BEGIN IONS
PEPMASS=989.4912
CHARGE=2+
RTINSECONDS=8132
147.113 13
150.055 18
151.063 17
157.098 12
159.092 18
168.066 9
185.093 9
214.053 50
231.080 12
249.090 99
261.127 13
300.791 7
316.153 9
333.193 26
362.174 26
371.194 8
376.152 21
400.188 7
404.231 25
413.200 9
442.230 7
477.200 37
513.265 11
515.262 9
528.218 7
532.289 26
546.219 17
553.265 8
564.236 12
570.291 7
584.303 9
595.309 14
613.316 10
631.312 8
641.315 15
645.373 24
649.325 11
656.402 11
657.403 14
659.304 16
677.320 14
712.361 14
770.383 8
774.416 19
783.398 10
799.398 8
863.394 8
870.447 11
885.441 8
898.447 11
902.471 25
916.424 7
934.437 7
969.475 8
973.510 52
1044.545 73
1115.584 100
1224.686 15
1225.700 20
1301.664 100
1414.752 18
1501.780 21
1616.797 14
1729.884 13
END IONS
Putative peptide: TM[Oxidation]LDSLWAAAQELQAWK
Probability correct: 99%
Other candidates: none
PTMs: oxidation on M2; Theoretical neutral mass: 1976.9666 Da; Precursor mass error: +0.6 ppm; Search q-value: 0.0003; Protein: Triokinase/FMN cyclase (Tkfc, Q4KLZ6); Location: 494-510; Order taken from the database: T1-M2
Annotated peaks:
- y1, 147.113
- imm. W, 159.092
- b2-CH4SO, 185.093
- b2-H2O, 231.080
- b2, 249.090
- int(M[Oxidation]L), 261.127
- int(LDS), 316.153
- y2, 333.193
- b3, 362.174
- int(QEL), 371.194
- int(M[Oxidation]LD), 376.152
- y3, 404.231
- int(AQEL), 442.230
- b4, 477.200
- y4-NH3, 515.262
- y4, 532.289
- b5-H2O, 546.219
- b5, 564.236
- b6-CH4SO, 613.316
- y5, 645.373
- a6, 649.325
- b6-H2O, 659.304
- b6, 677.320
- y6, 774.416
- b7-CH4SO, 799.398
- b7, 863.394
- y7-NH3, 885.441
- y7, 902.471
- b8-H2O, 916.424
- b8, 934.437
- y8, 973.510
- y9, 1044.545
- y10, 1115.584
- y11, 1301.664
- y12, 1414.752
- y13, 1501.780
- y14, 1616.797
- y15, 1729.884

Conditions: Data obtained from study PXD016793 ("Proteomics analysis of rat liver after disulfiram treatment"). Species of origin: Rattus norvegicus. The sample: strain: Sprague-Dawley; material: liver; treatment: none (standard diet alone); dose: 0 mg/kg body weight; medium: standard diet; time: 12 weeks. Enzymatic digestion was performed using trypsin. The measurements used Q Exactive as the mass spectrometer and HCD for fragmentation.